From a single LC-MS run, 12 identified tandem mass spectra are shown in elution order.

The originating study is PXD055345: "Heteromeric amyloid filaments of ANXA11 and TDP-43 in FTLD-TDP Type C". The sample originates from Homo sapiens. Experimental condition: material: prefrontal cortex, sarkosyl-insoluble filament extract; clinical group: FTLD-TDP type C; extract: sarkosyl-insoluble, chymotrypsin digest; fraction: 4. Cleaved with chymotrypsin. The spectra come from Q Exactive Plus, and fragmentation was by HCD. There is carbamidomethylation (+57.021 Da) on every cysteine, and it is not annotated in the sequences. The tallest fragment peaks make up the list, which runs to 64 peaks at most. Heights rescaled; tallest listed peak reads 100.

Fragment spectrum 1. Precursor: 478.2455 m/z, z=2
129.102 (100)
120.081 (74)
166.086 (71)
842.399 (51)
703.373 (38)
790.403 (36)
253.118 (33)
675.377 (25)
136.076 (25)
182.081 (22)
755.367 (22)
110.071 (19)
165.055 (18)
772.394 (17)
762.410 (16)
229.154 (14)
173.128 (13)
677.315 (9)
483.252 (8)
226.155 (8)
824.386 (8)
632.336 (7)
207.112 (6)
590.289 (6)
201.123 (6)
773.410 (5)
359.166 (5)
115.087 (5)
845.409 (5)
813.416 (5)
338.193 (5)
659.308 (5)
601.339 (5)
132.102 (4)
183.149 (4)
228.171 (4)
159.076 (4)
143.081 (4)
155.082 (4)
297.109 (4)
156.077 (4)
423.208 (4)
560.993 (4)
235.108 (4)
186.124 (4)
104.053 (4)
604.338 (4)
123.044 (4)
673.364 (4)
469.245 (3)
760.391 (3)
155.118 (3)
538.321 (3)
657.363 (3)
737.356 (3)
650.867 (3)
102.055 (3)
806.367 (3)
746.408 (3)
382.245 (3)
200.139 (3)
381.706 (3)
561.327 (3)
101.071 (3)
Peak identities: 120.081 [immonium F], 166.086 [y1+], 842.399 [y8+], 703.373 [b7+], 790.403 [b8+], 253.118 [y2+], 675.377 [a7+], 755.367 [y7+], 772.394 [b8-H2O+], 762.410 [a8+], 173.128 [a2+], 824.386 [y8-H2O+], 632.336 [b6+], 201.123 [b2+], 159.076 [internal-SA], 235.108 [y2-H2O+], 604.338 [a6+], 469.245 [precursor-H2O++], 737.356 [y7-H2O+]
Potential peptides:
1) ISTRSSASF, 0.99
Precursor mass error: -0.6 ppm | Order not fixed by the main ion series: T3-S6

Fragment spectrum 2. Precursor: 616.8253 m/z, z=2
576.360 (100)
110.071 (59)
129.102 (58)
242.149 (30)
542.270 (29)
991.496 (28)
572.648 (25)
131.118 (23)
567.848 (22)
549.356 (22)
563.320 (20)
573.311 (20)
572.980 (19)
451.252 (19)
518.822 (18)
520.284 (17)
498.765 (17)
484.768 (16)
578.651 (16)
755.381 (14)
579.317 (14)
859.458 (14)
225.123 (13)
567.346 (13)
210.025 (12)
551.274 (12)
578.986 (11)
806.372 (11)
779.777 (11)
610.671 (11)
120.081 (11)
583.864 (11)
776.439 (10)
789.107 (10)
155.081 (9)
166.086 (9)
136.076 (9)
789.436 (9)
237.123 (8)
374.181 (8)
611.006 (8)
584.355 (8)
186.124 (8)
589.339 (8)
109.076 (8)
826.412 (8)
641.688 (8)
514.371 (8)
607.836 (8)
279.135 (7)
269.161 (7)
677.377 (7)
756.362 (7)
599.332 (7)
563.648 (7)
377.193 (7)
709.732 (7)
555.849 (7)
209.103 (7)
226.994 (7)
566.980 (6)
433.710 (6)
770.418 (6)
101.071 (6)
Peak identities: 110.071 [immonium H], 242.149 [b2+], 542.270 [y5+], 991.496 [y9+], 498.765 [b9++], 859.458 [b8+], 225.123 [b2-NH3+], 551.274 [y10-H2O++], 120.081 [immonium F], 166.086 [y1+], 136.076 [immonium Y], 237.123 [y2+], 374.181 [y3+], 377.193 [internal-PAHA], 770.418 [b7-H2O+], 101.071 [immonium Q]
Potential peptides:
1) IQGKTYPAHAF, 0.99
Precursor mass error: +0.9 ppm | Order not fixed by the main ion series: I1-Q2, G3-Y6, P7-A8

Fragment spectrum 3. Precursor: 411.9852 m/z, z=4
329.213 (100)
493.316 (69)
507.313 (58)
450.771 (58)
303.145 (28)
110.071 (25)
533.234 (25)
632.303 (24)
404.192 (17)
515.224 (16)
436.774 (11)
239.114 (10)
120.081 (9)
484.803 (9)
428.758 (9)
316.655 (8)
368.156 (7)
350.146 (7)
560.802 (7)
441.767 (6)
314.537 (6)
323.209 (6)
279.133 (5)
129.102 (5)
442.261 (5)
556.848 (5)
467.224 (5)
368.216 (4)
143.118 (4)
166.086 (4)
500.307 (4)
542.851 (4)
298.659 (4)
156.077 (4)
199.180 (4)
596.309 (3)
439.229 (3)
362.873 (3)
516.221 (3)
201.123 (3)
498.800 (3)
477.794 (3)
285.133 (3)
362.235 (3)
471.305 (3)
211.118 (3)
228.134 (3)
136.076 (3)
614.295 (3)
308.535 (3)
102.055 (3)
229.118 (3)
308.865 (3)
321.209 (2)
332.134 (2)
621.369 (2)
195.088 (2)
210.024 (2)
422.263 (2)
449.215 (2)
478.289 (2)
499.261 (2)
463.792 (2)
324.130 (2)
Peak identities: 507.313 [b9++], 450.771 [b8++], 303.145 [y2+], 110.071 [immonium H], 533.234 [y4+], 632.303 [y5+], 404.192 [y3+], 515.224 [y4-H2O+], 239.114 [internal-TH], 120.081 [immonium F], 316.655 [y5++], 368.156 [internal-ETH], 350.146 [internal-ETH-H2O], 441.767 [b8-H2O++], 442.261 [b8-NH3++], 556.848 [b10++], 467.224 [internal-VETH], 166.086 [y1+], 201.123 [internal-VE-CO], 498.800 [b9-NH3++], 285.133 [y2-H2O+], 211.118 [internal-TH-CO], 614.295 [y5-H2O+], 102.055 [immonium E], 229.118 [internal-VE], 621.369 [b11++], 422.263 [b7++]
Potential peptides:
1) RTRVKTTGIVETHF, 0.99
Precursor mass error: +0.6 ppm | Order not fixed by the main ion series: R1-T7

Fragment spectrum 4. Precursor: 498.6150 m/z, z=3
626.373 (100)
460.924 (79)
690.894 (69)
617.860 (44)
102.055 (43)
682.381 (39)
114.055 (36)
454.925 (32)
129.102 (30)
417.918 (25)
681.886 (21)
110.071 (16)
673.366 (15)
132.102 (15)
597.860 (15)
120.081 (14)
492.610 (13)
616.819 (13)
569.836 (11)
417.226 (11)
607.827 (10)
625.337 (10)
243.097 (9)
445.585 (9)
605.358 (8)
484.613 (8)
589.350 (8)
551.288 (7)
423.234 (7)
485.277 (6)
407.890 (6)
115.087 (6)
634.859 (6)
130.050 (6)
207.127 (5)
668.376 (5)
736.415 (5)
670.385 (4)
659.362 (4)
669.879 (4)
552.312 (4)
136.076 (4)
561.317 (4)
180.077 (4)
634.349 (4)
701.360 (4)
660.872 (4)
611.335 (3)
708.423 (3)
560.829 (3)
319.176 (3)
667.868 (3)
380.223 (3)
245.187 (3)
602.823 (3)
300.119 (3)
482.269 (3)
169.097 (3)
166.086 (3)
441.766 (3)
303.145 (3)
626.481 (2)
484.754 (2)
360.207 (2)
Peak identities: 626.373 [y13++], 690.894 [y14++], 617.860 [y13-NH3++], 102.055 [immonium E], 682.381 [y14-NH3++], 114.055 [b1+], 417.918 [y13+++], 681.886 [y14-H2O++], 673.366 [b14-NH3++], 132.102 [y1+], 597.860 [y12++], 492.610 [precursor-H2O+++], 616.819 [b13-NH3++], 625.337 [b13++], 243.097 [b2+], 589.350 [y12-NH3++], 245.187 [y2+], 300.119 [b3+], 169.097 [internal-AP]
Potential peptides:
1) [Acetyl]-AEGGGGARRRAPALL, 0.90
Precursor mass error: +0.6 ppm | Order not fixed by the main ion series: G4-A13

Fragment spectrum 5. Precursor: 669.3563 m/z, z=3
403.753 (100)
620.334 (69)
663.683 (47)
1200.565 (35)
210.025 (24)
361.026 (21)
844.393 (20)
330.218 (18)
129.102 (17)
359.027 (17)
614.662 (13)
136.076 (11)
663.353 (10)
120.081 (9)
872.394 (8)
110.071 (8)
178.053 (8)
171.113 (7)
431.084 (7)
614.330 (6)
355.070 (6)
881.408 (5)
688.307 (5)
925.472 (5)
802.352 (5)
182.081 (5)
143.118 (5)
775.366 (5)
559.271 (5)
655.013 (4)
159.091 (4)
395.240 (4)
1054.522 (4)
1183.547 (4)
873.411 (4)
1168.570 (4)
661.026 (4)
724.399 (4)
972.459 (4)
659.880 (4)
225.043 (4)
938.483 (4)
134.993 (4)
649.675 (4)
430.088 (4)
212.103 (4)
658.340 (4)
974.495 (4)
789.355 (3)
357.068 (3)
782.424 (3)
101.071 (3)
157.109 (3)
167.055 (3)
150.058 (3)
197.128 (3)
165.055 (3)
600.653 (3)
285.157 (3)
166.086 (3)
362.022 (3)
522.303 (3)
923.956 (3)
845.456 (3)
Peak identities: 403.753 [y6++], 663.683 [precursor-NH3+++], 1200.565 [b10+], 663.353 [precursor-H2O+++], 120.081 [immonium F], 688.307 [b5+], 925.472 [y15++], 802.352 [b6+], 559.271 [b4+], 395.240 [y6-NH3++], 1183.547 [b10-NH3+], 724.399 [y12++], 972.459 [b8+], 659.880 [y11++], 285.157 [internal-NLG], 166.086 [y1+], 522.303 [y4+], 845.456 [y14++]
Potential peptides:
1) RCLEENLGIDKRVTRF, 0.99
Precursor mass error: -2.8 ppm | Order not fixed by the main ion series: L3-E4, L7-G8, I9-D10, K11-R12, V13-R15

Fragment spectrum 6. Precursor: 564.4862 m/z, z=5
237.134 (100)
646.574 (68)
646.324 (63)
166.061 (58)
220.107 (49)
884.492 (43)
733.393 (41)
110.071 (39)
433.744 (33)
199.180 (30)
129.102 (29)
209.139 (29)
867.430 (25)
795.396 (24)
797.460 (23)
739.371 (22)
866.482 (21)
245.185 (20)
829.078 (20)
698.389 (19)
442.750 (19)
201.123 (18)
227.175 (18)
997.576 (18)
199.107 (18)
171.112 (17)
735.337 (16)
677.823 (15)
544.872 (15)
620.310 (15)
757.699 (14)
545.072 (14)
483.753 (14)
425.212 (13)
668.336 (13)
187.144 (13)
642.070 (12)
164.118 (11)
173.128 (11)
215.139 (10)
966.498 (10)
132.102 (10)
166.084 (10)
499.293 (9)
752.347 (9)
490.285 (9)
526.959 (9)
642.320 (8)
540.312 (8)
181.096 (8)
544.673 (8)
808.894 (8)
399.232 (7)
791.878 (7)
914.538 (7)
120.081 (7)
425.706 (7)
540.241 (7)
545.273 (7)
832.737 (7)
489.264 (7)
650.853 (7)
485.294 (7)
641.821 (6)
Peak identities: 237.134 [b2+], 110.071 [immonium H], 209.139 [a2+], 867.430 [y7+], 795.396 [y20+++], 739.371 [y6+], 829.078 [y21+++], 735.337 [y12++], 677.823 [y11++], 544.872 [y23^5 isotope], 620.310 [y10++], 757.699 [y19+++], 545.072 [y23^5 2nd isotope], 483.753 [y8++], 425.212 [y3+], 668.336 [y5+], 966.498 [y8+], 544.673 [y23^5], 791.878 [y13++], 425.706 [y7-NH3++], 540.241 [y4+], 545.273 [y23^5 3rd isotope]
Potential peptides:
1) VHPTLSSKEKEIDDCLVQAKDRSY, 0.99
Precursor mass error: -0.7 ppm | Order not fixed by the main ion series: S6-E11, C15-L16, R22-Y24
Looks chimeric with: ITQRAQVSLL/2 at m/z 564.84, with 132.102 [y1+], 215.139 [b2+], 245.185 [y2+], 698.389 [b6+], 797.460 [b7+], 884.492 [b8+], 914.538 [y8+], 997.576 [b9+]

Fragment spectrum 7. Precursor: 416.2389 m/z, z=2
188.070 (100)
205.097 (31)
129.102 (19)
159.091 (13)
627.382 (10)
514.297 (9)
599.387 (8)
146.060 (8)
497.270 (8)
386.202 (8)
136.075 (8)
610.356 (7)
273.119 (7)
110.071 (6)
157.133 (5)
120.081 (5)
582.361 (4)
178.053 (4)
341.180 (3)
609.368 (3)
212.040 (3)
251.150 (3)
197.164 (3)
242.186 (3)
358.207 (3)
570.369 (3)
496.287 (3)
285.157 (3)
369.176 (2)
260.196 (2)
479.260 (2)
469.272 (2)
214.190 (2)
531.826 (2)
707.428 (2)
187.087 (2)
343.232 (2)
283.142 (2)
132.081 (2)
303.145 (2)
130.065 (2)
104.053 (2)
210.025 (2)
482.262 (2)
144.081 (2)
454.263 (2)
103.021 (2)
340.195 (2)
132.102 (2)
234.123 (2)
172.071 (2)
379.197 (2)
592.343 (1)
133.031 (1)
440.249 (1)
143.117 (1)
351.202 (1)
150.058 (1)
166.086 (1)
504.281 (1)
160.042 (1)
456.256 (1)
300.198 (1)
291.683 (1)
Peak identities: 205.097 [y1+], 159.091 [immonium W], 627.382 [b6+], 514.297 [b5+], 599.387 [a6+], 497.270 [b5-NH3+], 386.202 [internal-LTNG], 610.356 [b6-NH3+], 273.119 [internal-TNG], 609.368 [b6-H2O+], 242.186 [b2+], 496.287 [b5-H2O+], 285.157 [internal-NGI], 214.190 [a2+], 187.087 [y1-H2O+], 343.232 [b3+], 440.249 [b4-NH3+]
Potential peptides:
1) KLTNGIW, 0.98
Precursor mass error: -2.2 ppm | Order not fixed by the main ion series: K1-L2, N4-G5

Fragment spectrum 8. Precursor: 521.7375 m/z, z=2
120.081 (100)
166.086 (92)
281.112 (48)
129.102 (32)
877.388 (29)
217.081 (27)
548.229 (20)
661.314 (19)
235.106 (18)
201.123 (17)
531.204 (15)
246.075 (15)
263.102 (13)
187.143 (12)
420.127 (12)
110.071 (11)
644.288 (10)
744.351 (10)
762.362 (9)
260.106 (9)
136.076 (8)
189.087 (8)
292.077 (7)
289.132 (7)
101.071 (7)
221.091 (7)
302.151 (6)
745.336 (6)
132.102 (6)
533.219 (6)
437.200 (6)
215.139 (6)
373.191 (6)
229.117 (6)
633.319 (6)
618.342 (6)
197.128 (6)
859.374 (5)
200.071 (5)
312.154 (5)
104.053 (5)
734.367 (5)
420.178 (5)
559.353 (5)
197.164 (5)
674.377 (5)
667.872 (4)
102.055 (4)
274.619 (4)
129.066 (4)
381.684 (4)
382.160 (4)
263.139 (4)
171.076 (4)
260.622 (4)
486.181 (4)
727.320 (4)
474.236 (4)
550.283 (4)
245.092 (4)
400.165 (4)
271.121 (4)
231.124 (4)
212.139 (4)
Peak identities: 120.081 [immonium F], 166.086 [y1+], 281.112 [y2+], 877.388 [b7+], 217.081 [internal-TD], 548.229 [b4+], 661.314 [b5+], 531.204 [b4-NH3+], 263.102 [y2-H2O+], 187.143 [internal-LT-CO], 644.288 [b5-NH3+], 744.351 [b6-H2O+], 762.362 [b6+], 260.106 [internal-MQ], 189.087 [internal-TD-CO], 292.077 [internal-CM], 289.132 [b2+], 101.071 [immonium Q], 745.336 [b6-NH3+], 533.219 [internal-CMQL], 215.139 [internal-LT], 373.191 [internal-MQL], 633.319 [a5+], 197.128 [internal-LT-H2O], 859.374 [b7-H2O+], 104.053 [immonium M], 734.367 [a6+], 274.619 [b4++], 381.684 [b6++], 382.160 [y3+], 474.236 [internal-MQLT], 271.121 [b2-H2O+]
Potential peptides:
1) KCMQLTDF, 0.99
Precursor mass error: -1.8 ppm | Order not fixed by the main ion series: K1-C2, M3-Q4

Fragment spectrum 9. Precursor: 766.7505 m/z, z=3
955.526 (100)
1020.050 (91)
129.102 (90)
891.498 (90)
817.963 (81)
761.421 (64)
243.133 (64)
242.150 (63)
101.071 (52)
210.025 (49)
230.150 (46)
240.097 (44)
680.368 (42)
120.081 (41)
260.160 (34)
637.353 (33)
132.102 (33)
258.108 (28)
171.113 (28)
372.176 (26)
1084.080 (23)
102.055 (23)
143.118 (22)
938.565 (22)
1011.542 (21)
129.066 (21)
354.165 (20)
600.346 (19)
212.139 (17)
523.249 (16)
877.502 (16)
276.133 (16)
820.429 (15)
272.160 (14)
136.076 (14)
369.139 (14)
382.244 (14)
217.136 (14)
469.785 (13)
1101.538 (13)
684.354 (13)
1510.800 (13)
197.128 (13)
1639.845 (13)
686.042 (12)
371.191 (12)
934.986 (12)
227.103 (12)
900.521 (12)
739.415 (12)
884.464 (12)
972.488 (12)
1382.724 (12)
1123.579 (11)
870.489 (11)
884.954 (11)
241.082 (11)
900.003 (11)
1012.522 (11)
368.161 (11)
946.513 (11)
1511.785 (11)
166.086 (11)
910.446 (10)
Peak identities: 955.526 [b17++], 1020.050 [b18++], 891.498 [b16++], 817.963 [b15++], 761.421 [b14++], 243.133 [y2-NH3+], 242.150 [y2-H2O+], 101.071 [immonium Q], 230.150 [internal-TK], 240.097 [internal-QE-H2O], 120.081 [immonium F], 260.160 [y2+], 132.102 [y1+], 258.108 [internal-QE], 171.113 [b2+], 372.176 [y3-NH3+], 1084.080 [b19++], 102.055 [immonium E], 143.118 [a2+], 938.565 [b9+], 1011.542 [b18-NH3++], 212.139 [internal-TK-H2O], 276.133 [internal-FQ], 272.160 [b3+], 382.244 [b4-H2O+], 469.785 [b9++], 371.191 [y3-H2O+], 227.103 [internal-PE], 946.513 [b17-H2O++]
Potential peptides:
1) VATKPEKLAPSRQDIFQEQL, 0.90
Precursor mass error: -3.6 ppm | Order not fixed by the main ion series: V1-A2, K4-A9, P10-D14

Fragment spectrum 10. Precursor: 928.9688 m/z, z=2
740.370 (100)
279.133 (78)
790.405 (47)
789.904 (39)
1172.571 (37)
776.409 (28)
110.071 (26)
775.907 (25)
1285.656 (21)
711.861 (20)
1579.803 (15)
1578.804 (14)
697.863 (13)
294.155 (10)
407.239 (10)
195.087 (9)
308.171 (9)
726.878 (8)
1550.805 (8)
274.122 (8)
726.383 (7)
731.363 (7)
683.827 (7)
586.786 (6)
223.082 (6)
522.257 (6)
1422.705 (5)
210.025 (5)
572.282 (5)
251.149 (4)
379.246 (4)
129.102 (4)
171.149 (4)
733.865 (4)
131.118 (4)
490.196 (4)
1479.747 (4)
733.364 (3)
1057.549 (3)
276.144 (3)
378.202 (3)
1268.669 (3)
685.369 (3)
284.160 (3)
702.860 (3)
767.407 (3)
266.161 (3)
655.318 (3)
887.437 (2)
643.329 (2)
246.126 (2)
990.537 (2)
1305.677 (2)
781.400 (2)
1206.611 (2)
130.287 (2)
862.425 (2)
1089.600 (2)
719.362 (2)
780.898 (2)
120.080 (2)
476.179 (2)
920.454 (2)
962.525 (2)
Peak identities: 740.370 [b14++], 279.133 [y2+], 790.405 [b15++ isotope], 789.904 [b15++], 1172.571 [b11+], 110.071 [immonium H], 1285.656 [b12+], 711.861 [b13++], 1579.803 [b15+ isotope], 1578.804 [b15+], 294.155 [internal-HGV], 407.239 [internal-IHGV], 195.087 [internal-HG], 308.171 [internal-IHG], 1550.805 [a15+], 274.122 [b2+], 731.363 [b14-H2O++], 586.786 [b11++], 1422.705 [b13+], 572.282 [y5+], 251.149 [internal-IH], 490.196 [b4+], 1479.747 [b14+], 1057.549 [b10+], 378.202 [y3+], 1268.669 [y12+], 685.369 [y6+], 702.860 [b13-H2O++], 887.437 [b8+], 643.329 [b12++], 246.126 [a2+], 781.400 [b15-NH3++], 780.898 [b15-H2O++], 476.179 [internal-CTDV], 920.454 [precursor-NH3++]
Potential peptides:
1) ICTDVAARGIDIHGVPY, 0.99
Precursor mass error: -1.1 ppm | Order not fixed by the main ion series: I1-C2, T3-D4, A6-R8, G9-I10, P16-Y17

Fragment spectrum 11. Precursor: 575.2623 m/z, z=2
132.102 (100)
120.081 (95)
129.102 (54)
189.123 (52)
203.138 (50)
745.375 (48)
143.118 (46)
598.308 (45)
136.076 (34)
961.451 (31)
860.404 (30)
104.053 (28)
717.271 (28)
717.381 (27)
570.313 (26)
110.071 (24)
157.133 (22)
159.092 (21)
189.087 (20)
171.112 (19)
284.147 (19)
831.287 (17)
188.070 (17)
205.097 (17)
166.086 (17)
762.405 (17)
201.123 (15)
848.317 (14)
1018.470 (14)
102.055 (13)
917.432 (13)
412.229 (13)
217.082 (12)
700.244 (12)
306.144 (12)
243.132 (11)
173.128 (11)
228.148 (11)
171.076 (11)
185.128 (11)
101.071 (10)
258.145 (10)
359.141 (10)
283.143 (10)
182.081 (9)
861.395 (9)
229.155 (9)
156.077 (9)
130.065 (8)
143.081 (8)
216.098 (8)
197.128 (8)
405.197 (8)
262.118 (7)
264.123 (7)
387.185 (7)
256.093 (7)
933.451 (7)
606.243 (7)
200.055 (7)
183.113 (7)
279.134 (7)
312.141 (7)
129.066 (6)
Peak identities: 132.102 [y1+], 203.138 [y2+], 104.053 [immonium M], 717.271 [b6+], 159.092 [immonium W], 831.287 [b7-NH3+], 848.317 [b7+], 700.244 [b6-NH3+], 185.128 [y2-H2O+], 101.071 [immonium Q]
Potential peptides:
1) WNAGCQMVAL, 0.90
Precursor mass error: -0.6 ppm | Order not fixed by the main ion series: W1-Q6

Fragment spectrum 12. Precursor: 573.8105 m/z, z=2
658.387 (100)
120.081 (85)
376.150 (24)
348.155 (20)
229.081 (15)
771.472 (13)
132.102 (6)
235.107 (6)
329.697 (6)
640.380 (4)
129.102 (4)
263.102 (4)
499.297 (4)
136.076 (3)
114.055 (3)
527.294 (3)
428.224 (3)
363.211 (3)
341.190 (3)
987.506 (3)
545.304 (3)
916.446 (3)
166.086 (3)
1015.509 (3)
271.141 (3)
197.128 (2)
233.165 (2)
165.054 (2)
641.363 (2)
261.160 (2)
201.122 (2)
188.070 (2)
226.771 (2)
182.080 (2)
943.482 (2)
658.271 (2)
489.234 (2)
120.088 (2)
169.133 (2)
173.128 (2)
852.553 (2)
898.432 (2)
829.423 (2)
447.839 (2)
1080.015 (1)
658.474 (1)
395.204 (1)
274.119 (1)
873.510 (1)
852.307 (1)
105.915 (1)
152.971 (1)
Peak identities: 658.387 [y6+], 120.081 [immonium F], 376.150 [b3+], 348.155 [a3+], 229.081 [b2+], 771.472 [y7+], 132.102 [y1+], 235.107 [internal-DF-CO], 329.697 [y6++], 640.380 [y6-H2O+], 263.102 [internal-DF], 114.055 [b1+], 527.294 [internal-PSRSV], 428.224 [internal-PSRS], 341.190 [internal-PSR], 916.446 [b8+], 1015.509 [b9+], 233.165 [internal-FL-CO], 641.363 [y6-NH3+], 261.160 [internal-FL], 489.234 [b4+], 898.432 [b8-H2O+], 829.423 [b7+]
Potential peptides:
1) [Acetyl]-ADFLPSRSVL, 0.99
Precursor mass error: -1.4 ppm | Order not fixed by the main ion series: P5-R7